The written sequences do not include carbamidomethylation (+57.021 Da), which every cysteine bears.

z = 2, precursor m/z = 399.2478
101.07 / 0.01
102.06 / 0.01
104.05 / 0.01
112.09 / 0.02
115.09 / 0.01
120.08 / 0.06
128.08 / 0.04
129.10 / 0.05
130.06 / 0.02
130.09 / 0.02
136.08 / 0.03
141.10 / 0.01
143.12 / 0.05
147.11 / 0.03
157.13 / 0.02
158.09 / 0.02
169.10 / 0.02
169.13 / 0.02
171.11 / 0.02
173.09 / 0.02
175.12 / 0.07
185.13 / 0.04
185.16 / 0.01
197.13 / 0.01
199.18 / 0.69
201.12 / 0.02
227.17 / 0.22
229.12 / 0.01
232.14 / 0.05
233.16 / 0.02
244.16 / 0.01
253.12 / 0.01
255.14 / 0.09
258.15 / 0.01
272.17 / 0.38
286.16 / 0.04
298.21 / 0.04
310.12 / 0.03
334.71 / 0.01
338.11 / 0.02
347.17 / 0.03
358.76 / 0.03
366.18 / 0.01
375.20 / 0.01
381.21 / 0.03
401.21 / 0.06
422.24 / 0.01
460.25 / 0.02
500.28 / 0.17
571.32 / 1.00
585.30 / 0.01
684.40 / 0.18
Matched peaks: y1 = 175.12, y2 = 272.17, y3 = 401.21, y4 = 500.28, y5 = 571.32, y5^2 = 286.16, y6 = 684.40, b2 = 227.17, b3 = 298.21, y1-17 = 158.09, y2-17 = 255.14, a2 = 199.18, internal AV-28 = 143.12, internal LA-28 = 157.13, internal AV = 171.11, internal LA = 185.13, internal VE-28 = 201.12, internal VE = 229.12, E immonium = 102.06, R-17 immonium = 112.09
Match: LLAVEPR [confident, 99%]
Molecular formula: C36H64N10O10; Intensity explained: 82%; Source protein: DNA damage-binding protein 1 (Mp_1g04070, A0AAF6ALB3); Taxon: Marchantia polymorpha; Precursor neutral mass: 796.481 Da; Order not fixed by the main ion series: none

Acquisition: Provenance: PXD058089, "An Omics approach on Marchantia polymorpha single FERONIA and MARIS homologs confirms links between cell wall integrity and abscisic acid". The sample under study is from Marchantia polymorpha. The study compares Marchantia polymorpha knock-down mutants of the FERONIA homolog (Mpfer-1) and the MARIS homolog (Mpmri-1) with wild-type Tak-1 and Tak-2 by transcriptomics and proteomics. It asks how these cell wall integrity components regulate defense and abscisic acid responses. Experimental condition: run type: fraction series; material: thallus with rhizoids; pooled conditions: Tak-1, Tak-2, Mpfer-1, Mpmri-1; extract: strong cation exchange fractionation; fraction: SCX fraction 7. Peptides were produced with trypsin as the protease. MS instrument: Q Exactive Plus | fragmentation: HCD.